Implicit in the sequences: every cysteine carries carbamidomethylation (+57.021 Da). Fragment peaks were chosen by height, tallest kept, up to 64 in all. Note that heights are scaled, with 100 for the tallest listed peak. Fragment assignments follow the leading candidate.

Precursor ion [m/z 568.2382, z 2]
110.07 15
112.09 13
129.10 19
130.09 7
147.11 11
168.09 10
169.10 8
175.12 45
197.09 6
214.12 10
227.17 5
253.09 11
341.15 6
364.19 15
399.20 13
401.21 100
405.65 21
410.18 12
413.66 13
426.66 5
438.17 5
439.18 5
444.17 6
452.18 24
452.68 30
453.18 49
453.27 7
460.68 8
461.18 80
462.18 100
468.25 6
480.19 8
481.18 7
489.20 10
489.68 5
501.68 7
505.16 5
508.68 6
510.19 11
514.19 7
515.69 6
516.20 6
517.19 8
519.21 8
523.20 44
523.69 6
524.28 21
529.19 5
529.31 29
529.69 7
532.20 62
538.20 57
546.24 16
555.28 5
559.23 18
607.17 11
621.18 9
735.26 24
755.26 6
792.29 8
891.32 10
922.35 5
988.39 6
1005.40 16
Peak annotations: none
Putative peptide: no confident match
Measured neutral mass: 1134.462 Da

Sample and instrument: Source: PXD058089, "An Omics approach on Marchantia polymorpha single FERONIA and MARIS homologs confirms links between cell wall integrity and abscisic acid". The material is from Marchantia polymorpha. Conditions of this sample: run type: fraction series; material: thallus with rhizoids; pooled conditions: Tak-1, Tak-2, Mpfer-1, Mpmri-1; extract: strong cation exchange fractionation; fraction: SCX fraction 7. The protease used was trypsin. Run on Q Exactive Plus, fragmented with HCD.